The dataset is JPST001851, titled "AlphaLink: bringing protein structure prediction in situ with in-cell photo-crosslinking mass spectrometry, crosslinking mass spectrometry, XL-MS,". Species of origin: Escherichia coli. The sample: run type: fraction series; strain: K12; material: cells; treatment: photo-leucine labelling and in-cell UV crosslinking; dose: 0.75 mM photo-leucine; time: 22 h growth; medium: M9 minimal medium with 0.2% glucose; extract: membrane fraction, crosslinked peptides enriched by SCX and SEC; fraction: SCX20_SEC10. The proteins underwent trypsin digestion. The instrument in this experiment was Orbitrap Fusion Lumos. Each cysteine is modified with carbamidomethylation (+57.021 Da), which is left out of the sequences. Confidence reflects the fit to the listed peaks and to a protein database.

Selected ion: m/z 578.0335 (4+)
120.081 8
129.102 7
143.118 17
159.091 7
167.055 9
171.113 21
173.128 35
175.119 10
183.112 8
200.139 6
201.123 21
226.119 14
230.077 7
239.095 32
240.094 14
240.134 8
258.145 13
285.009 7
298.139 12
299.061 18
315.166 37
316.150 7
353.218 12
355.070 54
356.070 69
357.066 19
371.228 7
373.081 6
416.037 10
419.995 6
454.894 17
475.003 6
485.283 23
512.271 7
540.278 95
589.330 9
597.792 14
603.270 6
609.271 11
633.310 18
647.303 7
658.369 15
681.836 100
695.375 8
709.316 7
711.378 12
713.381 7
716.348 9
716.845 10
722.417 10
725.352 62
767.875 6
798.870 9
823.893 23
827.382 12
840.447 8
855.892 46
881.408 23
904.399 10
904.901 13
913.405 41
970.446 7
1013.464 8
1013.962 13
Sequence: IGLSLDGGM(+15.99)SPADWRHDVNPR
Confidence: 99%
Modified residues: oxidation on M9
Chemical formula: C98H153N31O32S
Calculated monoisotopic mass: 2308.1019 Da
Share of listed intensity explained: 65%
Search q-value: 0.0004
Species: Escherichia coli
Observed mass: 2308.105 Da
Residues whose order the peaks leave open: I1-G2, W14-D17, V18-P20
Ion assignments:
120.081 8 n/a
129.102 7 n/a
143.118 17 a2
159.091 7 imm. W
167.055 9 n/a
171.113 21 b2
173.128 35 int(LS-28)
175.119 10 y1
183.112 8 int(LS-18)
200.139 6 n/a
201.123 21 int(LS)
226.119 14 n/a
230.077 7 int(DGG)
239.095 32 n/a
240.094 14 n/a
240.134 8 int(GLS-18)
258.145 13 int(GLS)
285.009 7 n/a
298.139 12 int(SLD-18)
299.061 18 n/a
315.166 37 n/a
316.150 7 int(SLD)
353.218 12 b4-18
355.070 54 n/a
356.070 69 n/a
357.066 19 n/a
371.228 7 b4
373.081 6 n/a
416.037 10 n/a
419.995 6 n/a
454.894 17 y11^3
475.003 6 n/a
485.283 23 y4
512.271 7 n/a
540.278 95 y8^2
589.330 9 n/a
597.792 14 y9^2
603.270 6 n/a
609.271 11 y16^3
633.310 18 y10^2
647.303 7 n/a
658.369 15 n/a
681.836 100 y11^2
695.375 8 b8-18
709.316 7 n/a
711.378 12 n/a
713.381 7 b8
716.348 9 y12-18^2
716.845 10 y12-17^2
722.417 10 n/a
725.352 62 y12^2
767.875 6 n/a
798.870 9 y13^2
823.893 23 y15-64^2
827.382 12 y14^2
840.447 8 n/a
855.892 46 y15^2
881.408 23 y16-64^2
904.399 10 b17-17^2
904.901 13 b17-17^2 isotope
913.405 41 y16^2
970.446 7 n/a
1013.464 8 y18^2
1013.962 13 y18^2 isotope